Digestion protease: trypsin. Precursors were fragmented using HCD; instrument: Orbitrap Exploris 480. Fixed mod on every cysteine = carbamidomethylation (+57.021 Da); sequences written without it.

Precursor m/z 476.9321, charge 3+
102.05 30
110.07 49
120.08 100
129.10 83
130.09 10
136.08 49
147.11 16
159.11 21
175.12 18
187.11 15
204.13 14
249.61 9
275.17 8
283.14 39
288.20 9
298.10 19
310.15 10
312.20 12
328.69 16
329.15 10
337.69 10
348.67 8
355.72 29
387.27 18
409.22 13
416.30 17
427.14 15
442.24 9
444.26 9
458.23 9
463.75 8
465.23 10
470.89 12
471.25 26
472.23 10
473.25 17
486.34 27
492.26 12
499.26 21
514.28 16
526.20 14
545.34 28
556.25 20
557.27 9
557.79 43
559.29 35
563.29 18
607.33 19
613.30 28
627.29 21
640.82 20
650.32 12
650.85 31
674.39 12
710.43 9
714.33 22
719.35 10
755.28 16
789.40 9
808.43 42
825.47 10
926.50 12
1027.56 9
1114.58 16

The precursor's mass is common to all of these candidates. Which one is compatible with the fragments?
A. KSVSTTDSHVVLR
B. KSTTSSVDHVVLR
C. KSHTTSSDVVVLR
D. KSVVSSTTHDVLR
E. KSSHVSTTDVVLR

Chosen: A (KSVSTTDSHVVLR).

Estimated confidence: very high, 99%
Peak labels: imm H (110.07), y_1 (175.12), y_2 (288.20), y_5^2 (312.20), y_6^2 (355.72), y_3 (387.27), y_8^2 (463.75), parent-NH3^3 (471.25), b_9^2 (472.23), y_4 (486.34), y_9^2 (514.28), y_10^2 (557.79), y_11^2 (607.33), y_12^2 (650.85), y_6 (710.43), b_7 (719.35), y_7-NH3 (808.43), y_7 (825.47), y_8 (926.50), y_9 (1027.56), y_10 (1114.58)
Looks chimeric with: RGDIGNTSAM[Oxidation]YAR, charge 3, m/z 476.56; its peaks: y_3 (409.22), b_4 (442.24), b_5 (499.26), y_4 (556.25), b_6 (613.30), y_5 (627.29)